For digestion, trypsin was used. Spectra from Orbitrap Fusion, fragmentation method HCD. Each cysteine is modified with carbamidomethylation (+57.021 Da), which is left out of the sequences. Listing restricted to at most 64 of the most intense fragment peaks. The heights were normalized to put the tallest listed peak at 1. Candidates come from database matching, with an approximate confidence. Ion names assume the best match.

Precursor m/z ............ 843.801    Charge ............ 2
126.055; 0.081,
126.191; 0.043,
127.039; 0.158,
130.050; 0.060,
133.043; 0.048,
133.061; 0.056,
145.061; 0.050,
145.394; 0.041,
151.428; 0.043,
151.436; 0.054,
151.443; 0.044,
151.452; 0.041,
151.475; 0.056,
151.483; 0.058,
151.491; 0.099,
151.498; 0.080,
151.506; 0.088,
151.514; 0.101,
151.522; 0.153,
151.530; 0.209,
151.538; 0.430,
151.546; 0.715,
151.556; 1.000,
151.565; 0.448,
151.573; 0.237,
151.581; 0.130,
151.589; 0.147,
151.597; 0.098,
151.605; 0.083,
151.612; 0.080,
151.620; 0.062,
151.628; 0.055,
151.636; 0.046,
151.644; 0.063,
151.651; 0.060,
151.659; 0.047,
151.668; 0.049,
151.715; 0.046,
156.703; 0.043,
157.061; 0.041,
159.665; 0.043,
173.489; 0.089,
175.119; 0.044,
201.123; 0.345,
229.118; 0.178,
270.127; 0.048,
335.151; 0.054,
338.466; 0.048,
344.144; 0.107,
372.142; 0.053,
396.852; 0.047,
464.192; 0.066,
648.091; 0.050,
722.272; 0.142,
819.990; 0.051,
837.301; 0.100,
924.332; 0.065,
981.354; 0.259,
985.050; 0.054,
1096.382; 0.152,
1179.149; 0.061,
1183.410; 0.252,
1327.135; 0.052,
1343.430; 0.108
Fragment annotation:
- 133.04: immonium C(cam)
- 175.12: y1
- 201.12: a2
- 229.12: b2
- 335.15: y2
- 344.14: b3
- 464.19: y3
- 722.27: y5
- 837.30: y6
- 924.33: y7
- 981.35: y8
- 1096.38: y9
- 1183.41: y10
- 1343.43: y11
ID: DLDCSDGSDEEECR
Est. probability: 99%
Mods: only the fixed ones; Molecular formula: C61H95N19O33S2; Calculated mass: 1685.5781 Da; Protein: CD320 antigen (CD320, Q9NPF0); Protein's organism: Homo sapiens; Observed mass: 1685.587 Da